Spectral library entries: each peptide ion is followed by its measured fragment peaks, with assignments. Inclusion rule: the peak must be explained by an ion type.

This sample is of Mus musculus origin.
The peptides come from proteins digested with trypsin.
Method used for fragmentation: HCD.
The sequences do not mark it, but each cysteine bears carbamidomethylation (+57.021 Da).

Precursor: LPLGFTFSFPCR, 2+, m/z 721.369
m/z = 120.081; ab = 24; ann = immonium F / m/z = 143.117; ab = 3; ann = int. LG-28 / m/z = 171.112; ab = 3; ann = int. LG / m/z = 175.118; ab = 14; ann = y1 / m/z = 177.102; ab = 4; ann = int. GF-28 / m/z = 183.149; ab = 84; ann = a2 /
m/z = 205.097; ab = 5; ann = int. GF / m/z = 211.144; ab = 76; ann = b2 / m/z = 268.165; ab = 28; ann = int. PLG / m/z = 306.218; ab = 4; ann = b3-18 / m/z = 318.181; ab = 6; ann = int. LGF / m/z = 324.227; ab = 6; ann = b3 /
m/z = 353.255; ab = 3; ann = a4 / m/z = 381.249; ab = 14; ann = b4 / m/z = 415.173; ab = 12; ann = y3-17 / m/z = 415.233; ab = 14; ann = int. PLGF / m/z = 432.202; ab = 25; ann = y3 / m/z = 500.322; ab = 11; ann = a5 /
m/z = 528.318; ab = 4; ann = b5 / m/z = 579.268; ab = 15; ann = y4 / m/z = 611.351; ab = 3; ann = b6-18 / m/z = 655.815; ab = 4; ann = y11-18^2 / m/z = 664.827; ab = 38; ann = y11^2 / m/z = 666.300; ab = 32; ann = y5 /
m/z = 712.361; ab = 5; ann = prec-18^2 / m/z = 813.367; ab = 31; ann = y6 / m/z = 897.398; ab = 4; ann = y7-17 / m/z = 914.417; ab = 57; ann = y7 / m/z = 1061.483; ab = 26; ann = y8 / m/z = 1100.493; ab = 4; ann = y9-18 /
m/z = 1118.507; ab = 100; ann = y9 / m/z = 1231.594; ab = 47; ann = y10 / m/z = 1328.631; ab = 8; ann = y11
Est. probability: 99%

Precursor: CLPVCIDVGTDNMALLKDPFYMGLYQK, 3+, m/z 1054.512
m/z = 246.127; ab = 100; ann = a2 / m/z = 258.145; ab = 6; ann = y2-17 / m/z = 274.122; ab = 29; ann = b2 / m/z = 357.158; ab = 28; ann = int. PVC / m/z = 371.175; ab = 9; ann = b3 / m/z = 389.148; ab = 10; ann = int. CID /
m/z = 438.234; ab = 12; ann = y3 / m/z = 442.249; ab = 4; ann = a4 / m/z = 470.241; ab = 14; ann = b4 / m/z = 585.270; ab = 19; ann = int. PVCID / m/z = 608.340; ab = 11; ann = y5 / m/z = 684.333; ab = 12; ann = int. PVCIDV /
m/z = 695.345; ab = 5; ann = y11^2 / m/z = 739.377; ab = 9; ann = y6 / m/z = 902.440; ab = 7; ann = y7 / m/z = 957.436; ab = 7; ann = b8 / m/z = 963.472; ab = 18; ann = y25^3 / m/z = 1049.497; ab = 4; ann = y8 /
m/z = 1074.523; ab = 5; ann = y18^2 / m/z = 1103.044; ab = 21; ann = y19^2 / m/z = 1146.565; ab = 50; ann = y9 / m/z = 1152.574; ab = 15; ann = y20^2 / m/z = 1210.096; ab = 27; ann = y21^2 / m/z = 1261.597; ab = 25; ann = y10 /
m/z = 1266.635; ab = 18; ann = y22^2 / m/z = 1338.132; ab = 4; ann = y23-17^2 / m/z = 1346.648; ab = 27; ann = y23^2 / m/z = 1389.687; ab = 19; ann = y11 / m/z = 1396.167; ab = 6; ann = y24^2 / m/z = 1444.689; ab = 34; ann = y25^2 /
m/z = 1502.767; ab = 12; ann = y12 / m/z = 1615.836; ab = 6; ann = y13 / m/z = 1686.862; ab = 6; ann = y14 / m/z = 2205.037; ab = 4; ann = y19 / m/z = 2206.022; ab = 7; ann = y19+i
Est. probability: 99%